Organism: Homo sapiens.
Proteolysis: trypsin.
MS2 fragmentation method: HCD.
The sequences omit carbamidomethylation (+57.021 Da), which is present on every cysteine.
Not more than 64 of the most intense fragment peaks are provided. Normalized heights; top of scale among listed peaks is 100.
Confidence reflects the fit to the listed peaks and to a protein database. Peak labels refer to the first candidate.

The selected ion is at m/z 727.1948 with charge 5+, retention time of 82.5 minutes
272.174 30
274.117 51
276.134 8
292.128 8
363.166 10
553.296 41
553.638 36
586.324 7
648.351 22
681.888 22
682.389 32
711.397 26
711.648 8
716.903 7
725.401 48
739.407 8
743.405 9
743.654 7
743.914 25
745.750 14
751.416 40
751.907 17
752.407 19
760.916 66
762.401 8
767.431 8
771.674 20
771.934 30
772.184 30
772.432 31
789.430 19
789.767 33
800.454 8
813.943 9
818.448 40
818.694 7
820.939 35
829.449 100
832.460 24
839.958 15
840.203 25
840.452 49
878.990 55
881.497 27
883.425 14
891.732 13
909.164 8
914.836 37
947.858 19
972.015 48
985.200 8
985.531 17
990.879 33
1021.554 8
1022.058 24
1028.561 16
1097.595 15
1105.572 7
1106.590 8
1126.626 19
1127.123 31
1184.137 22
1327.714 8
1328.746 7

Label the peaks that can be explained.
681.888 is y11^2; 725.401 is y12^2; 760.916 is y13^2; 829.449 is y14^2; 553.296 is y14^3; 878.990 is y15^2; 586.324 is y15^3; 972.015 is y16^2; 648.351 is y16^3; 1021.554 is y17^2; 1126.626 is y19^2; 751.416 is y19^3; 789.430 is y20^3; 914.836 is y23^3; 947.858 is y24^3; 990.879 is y25^3; 1028.561 is y26^3; 276.134 is b3; 363.166 is b4; 751.907 is y13-18^2; 752.407 is y13-17^2; 820.939 is y14-17^2; 274.117 is SW internal; 292.128 is GFS internal; 682.389 is y11^2 13C; 789.767 is y20^3 13C; 1127.123 is y19^2 13C

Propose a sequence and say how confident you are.
AGFSWIEVTFKNPLVWVHASPEHVVVTRNRR, probability 0.99